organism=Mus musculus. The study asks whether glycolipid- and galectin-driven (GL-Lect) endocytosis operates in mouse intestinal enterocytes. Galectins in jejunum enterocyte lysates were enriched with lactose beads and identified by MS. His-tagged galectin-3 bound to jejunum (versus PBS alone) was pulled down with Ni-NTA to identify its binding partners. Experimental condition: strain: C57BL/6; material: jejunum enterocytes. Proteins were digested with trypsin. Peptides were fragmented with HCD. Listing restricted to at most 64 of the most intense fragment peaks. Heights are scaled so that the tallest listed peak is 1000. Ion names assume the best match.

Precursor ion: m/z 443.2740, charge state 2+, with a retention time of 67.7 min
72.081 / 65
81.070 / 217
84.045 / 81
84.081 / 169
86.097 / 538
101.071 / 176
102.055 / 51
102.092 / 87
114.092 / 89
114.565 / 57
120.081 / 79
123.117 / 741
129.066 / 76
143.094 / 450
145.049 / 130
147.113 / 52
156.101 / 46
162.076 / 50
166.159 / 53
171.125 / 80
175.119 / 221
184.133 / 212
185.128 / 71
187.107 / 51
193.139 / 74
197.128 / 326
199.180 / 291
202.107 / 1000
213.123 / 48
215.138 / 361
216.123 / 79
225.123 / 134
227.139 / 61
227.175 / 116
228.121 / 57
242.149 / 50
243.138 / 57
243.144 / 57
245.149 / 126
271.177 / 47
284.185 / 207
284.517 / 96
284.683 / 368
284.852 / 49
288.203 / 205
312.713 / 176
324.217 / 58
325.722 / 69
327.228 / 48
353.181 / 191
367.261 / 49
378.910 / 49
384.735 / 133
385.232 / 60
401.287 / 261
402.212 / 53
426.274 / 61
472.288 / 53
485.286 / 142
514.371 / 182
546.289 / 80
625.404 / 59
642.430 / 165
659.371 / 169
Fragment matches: y1 +R at 175.119, y2 +L at 288.203, y4 +EE at 546.289, y5 +I at 659.371, b2 +LL at 227.175, y2-NH3 at 271.177, a2 at 199.180, imm E-H2O at 84.045, imm L/I at 86.097, imm E at 102.055
Plausible peptides:
1. LLIEELR (90%)
Theoretical neutral mass: 884.5331 Da
Error: +0.4 ppm
Explained intensity: 19%
Observed mass: 884.533 Da